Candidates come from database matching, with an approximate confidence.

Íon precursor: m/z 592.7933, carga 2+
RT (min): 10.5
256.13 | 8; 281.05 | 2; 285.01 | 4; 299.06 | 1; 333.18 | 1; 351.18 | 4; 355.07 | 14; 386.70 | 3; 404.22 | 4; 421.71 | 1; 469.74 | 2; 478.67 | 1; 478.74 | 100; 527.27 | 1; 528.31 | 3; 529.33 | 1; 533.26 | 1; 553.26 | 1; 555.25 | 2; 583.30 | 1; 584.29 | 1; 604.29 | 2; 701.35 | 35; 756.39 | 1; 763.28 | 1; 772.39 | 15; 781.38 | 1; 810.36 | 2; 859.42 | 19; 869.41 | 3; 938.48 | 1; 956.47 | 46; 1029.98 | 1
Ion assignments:
y3+	333.18
y4+	404.22
y5+	533.26
y6+	604.29
y7+	701.35
y7++	351.18
y8+	772.39
y8++	386.70
y9+	859.42
y10+	956.47
y10++	478.74
b8+	781.38
y10-H2O++	469.74
int. PSA	256.13
int. PSAPAE	553.26
int. PAEAGE	555.25
Peptide candidates:
#1 VEPSAPAEAGEK [99%]
Monoisotopic mass: 1183.5721 Da; Bond coverage: 8 of 11; Protein's organism: Myxococcus xanthus; Order not fixed by the main ion series: V1-E2, G10-K12

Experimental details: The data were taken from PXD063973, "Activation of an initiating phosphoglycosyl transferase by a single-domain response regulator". Origin (species): Myxococcus xanthus DK 1622. Conditions of this sample: strain: DK1622 background; material: cells. Protein cleavage by trypsin. These are HCD spectra acquired on Orbitrap Exploris 480.